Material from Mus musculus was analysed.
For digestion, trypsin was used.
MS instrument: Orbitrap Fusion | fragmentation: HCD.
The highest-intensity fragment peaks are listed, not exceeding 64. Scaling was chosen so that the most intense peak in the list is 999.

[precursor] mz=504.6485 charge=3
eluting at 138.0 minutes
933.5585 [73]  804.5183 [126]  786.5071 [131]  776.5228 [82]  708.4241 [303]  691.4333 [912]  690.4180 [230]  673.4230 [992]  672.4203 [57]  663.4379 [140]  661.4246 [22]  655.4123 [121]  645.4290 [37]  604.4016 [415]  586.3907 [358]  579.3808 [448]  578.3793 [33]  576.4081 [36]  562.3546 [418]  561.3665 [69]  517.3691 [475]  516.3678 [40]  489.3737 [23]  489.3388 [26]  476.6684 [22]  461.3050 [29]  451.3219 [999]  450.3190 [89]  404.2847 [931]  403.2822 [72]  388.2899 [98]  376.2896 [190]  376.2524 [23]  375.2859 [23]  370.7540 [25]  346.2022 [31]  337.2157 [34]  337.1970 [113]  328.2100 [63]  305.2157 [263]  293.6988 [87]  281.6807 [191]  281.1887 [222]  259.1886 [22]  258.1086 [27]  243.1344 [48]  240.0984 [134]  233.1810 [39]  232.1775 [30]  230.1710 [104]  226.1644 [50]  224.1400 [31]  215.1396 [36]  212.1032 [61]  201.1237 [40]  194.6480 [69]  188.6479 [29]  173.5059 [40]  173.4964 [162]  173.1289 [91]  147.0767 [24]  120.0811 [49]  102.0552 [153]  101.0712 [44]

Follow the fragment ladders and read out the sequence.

The precursor is at m/z 504.6485, its charge is 3+, and its neutral mass is 1510.924 Da.

Beginning at water plus a proton (19.018), read the y ions from the C-terminus:
y1 451.3219: +432.3041 = K(+304.21)
y2 579.3808: +128.0589 = Q
y3 708.4241: +129.0433 = E
Between the last y ion and the whole peptide (MH+): 803.51 = an unresolved gap

b series read N-terminus first; origin at a proton (1.007):
b1 404.2847: +403.2774 = V with the terminal +304.21
b2 517.3691: +113.0844 = L/I
b3 604.4016: +87.0325 = S
b4 691.4333: +87.0317 = S
b5 804.5183: +113.0850 = L/I
b6 933.5585: +129.0402 = E
The gap from the last b ion to the whole peptide (MH+, less water) is 560.36, which corresponds to perhaps K(+304.21) + Q (order unknown)

Assigned peptide [TMTpro]-VISSIEQK[TMTpro], theoretical mass 1510.922 Da. Note that the steps do not separate L from I.

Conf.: highly likely, 90%
Other candidates: [TMTpro]-VLSSIEQK[TMTpro] (less likely, 10%)
Fragment ions for the first candidate:
- 101.0712: Imm-Q
- 102.0552: Imm-E
- 173.1289: int. IS-CO
- 201.1237: int. IS
- 215.1396: int. IE-CO
- 226.1644: y1^2
- 240.0984: int. EQ-H2O
- 243.1344: int. IE
- 258.1086: int. EQ
- 281.6807: y2-NH3^2
- 305.2157: tag ion
- 346.2022: y3-NH3^2
- 376.2896: a1
- 404.2847: b1
- 451.3219: y1
- 489.3737: a2
- 517.3691: b2
- 561.3665: y2-H2O
- 562.3546: y2-NH3
- 576.4081: a3
- 579.3808: y2
- 586.3907: b3-H2O
- 604.4016: b3
- 663.4379: a4
- 673.4230: b4-H2O
- 690.4180: y3-H2O
- 691.4333: b4
- 708.4241: y3
- 776.5228: a5
- 786.5071: b5-H2O
- 804.5183: b5
- 933.5585: b6